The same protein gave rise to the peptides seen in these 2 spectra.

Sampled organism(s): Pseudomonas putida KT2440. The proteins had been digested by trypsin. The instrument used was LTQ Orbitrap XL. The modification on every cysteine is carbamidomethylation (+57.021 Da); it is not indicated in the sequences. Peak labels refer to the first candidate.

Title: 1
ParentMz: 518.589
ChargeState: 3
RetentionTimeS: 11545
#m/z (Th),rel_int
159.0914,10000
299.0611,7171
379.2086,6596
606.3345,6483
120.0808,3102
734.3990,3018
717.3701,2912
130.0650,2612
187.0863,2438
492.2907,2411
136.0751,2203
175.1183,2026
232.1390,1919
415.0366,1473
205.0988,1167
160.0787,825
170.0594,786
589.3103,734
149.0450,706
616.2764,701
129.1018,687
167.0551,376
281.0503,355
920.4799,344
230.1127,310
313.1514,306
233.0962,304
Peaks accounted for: 175.1183: y1 +R, 232.1390: y2 +G, 379.2086: y3 +F, 492.2907: y4 +L, 606.3345: y5 +N, 734.3990: y6 +Q, 920.4799: y7 +W, 233.0962: b2 +MT, 589.3103: y5-NH3, 717.3701: y6-NH3, 616.2764: b6-H2O, 205.0988: a2, 230.1127: int TQ, 120.0808: immonium F, 159.0914: immonium W
Proposed sequence: MTTQTAWQNLFGR
How sure: confident, 99%

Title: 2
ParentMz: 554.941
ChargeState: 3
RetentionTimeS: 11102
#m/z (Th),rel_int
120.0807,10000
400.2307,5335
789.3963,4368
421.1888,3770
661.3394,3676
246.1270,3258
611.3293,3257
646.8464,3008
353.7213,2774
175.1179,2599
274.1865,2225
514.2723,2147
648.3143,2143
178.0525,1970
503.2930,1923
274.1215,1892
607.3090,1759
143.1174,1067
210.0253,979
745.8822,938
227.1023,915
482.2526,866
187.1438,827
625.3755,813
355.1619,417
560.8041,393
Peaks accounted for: 175.1179: y1 +R, 400.2307: y4 +PAG, 514.2723: y5 +N, 661.3394: y6 +F, 789.3963: y7 +Q, 274.1215: b2 +CL, 421.1888: b3 +F, 648.3143: b5 +IN, 246.1270: a2, 227.1023: int PE, 355.1619: int PEQ, 120.0807: immonium F
Proposed sequence: CLFINPEQFNPAGR
How sure: confident, 99%

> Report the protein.
Phosphoenolpyruvate carboxykinase (ATP) (pckA, A5VX32).

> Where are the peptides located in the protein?
MTTQTAWQNLFGR (111-123), CLFINPEQFNPAGR (124-137).

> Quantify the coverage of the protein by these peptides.
27 of 513 amino acid residues (5%).